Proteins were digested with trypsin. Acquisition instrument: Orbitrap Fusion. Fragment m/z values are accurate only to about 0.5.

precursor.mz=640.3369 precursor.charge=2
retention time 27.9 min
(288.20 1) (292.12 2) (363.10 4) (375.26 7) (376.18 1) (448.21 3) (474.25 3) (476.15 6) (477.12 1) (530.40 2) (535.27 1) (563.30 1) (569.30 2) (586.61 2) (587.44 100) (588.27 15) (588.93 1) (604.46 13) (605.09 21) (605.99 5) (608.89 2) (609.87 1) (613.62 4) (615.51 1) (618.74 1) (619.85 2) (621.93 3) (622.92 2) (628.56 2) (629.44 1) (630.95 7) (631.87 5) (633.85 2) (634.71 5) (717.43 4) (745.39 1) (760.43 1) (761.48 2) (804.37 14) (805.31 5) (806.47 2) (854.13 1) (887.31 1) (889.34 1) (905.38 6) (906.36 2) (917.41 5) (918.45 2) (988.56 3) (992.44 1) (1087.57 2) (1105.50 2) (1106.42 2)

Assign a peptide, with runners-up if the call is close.
GYAAISNEVSIR
Conf.: high, 99%

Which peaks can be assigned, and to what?
y2 at 288.20; b3 at 292.12; b4 at 363.10; y3 at 375.26; y3 isotope at 376.18; a5 at 448.21; y4 at 474.25; b5 at 476.15; b5 isotope at 477.12; y6 at 717.43; y7 at 804.37; y7 isotope at 805.31; b9 at 905.38; b9 isotope at 906.36; y8 at 917.41; y8 isotope at 918.45; y9 at 988.56; b10 at 992.44; b11 at 1105.50; b11 isotope at 1106.42